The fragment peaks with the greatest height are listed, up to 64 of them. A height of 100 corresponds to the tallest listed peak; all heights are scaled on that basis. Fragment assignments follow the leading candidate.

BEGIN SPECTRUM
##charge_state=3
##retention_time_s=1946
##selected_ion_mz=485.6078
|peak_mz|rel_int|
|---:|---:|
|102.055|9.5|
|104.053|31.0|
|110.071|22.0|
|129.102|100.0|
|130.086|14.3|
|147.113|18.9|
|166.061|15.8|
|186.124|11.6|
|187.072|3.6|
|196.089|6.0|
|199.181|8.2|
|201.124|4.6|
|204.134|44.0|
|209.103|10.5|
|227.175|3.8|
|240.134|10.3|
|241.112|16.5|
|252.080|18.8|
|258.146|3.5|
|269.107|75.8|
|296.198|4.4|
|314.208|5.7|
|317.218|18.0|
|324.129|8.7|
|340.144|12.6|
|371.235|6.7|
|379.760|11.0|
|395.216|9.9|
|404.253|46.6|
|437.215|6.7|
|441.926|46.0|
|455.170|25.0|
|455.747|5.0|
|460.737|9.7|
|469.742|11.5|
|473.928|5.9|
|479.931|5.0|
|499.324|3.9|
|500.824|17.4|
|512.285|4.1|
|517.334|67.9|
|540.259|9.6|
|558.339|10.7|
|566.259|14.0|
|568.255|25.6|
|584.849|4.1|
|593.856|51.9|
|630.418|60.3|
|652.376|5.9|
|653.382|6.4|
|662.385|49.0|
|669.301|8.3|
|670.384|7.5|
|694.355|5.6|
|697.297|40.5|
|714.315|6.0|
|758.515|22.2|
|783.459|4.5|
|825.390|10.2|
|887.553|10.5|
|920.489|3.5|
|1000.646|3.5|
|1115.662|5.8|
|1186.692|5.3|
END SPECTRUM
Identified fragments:
  147.113 y1 +K
  204.134 y2 +G
  317.218 y3 +L
  404.253 y4 +S
  517.334 y5 +L
  630.418 y6 +L
  758.515 y7 +K
  379.760 y7(2+)
  887.553 y8 +E
  1000.646 y9 +L
  500.824 y9(2+)
  1115.662 y10 +D
  558.339 y10(2+)
  593.856 y11(2+) +A
  662.385 y12(2+) +H
  441.926 y12(3+)
  269.107 b2 +MH
  340.144 b3 +A
  455.170 b4 +D
  568.255 b5 +L
  697.297 b6 +E
  825.390 b7 +K
  469.742 b8(2+) +L
  129.102 y1-H2O
  130.086 y1-NH3
  186.124 y2-H2O
  499.324 y5-H2O
  584.849 y11-H2O(2+)
  653.382 y12-H2O(2+)
  460.737 b8-H2O(2+)
  241.112 a2
  540.259 a5
  669.301 a6
  479.931 parent-NH3(3+)
  187.072 internal AD
  199.181 internal LL-CO
  201.124 internal LS
  209.103 internal HA
  227.175 internal LL
  240.134 internal EK-H2O
  258.146 internal EK
  296.198 internal LLS-H2O
  314.208 internal LLS
  324.129 internal HAD
  437.215 internal HADL
  102.055 immonium E
  104.053 immonium M
  110.071 immonium H
Top candidate: MHADLEKLLSLGK [secure, 99%]
Chemical formula: C64H111N17O19S
Bond coverage: 12 of 12

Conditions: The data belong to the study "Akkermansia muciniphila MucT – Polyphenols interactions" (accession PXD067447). Species of origin: Akkermansia muciniphila ATCC BAA-835. Sample details: strain: MucT (ATCC BAA-835); material: cells; medium: basal medium; treatment: vehicle control; time: 21 h. Proteins were digested with trypsin. The mass spectrometer used was Orbitrap Exploris 480, with HCD as the fragmentation method.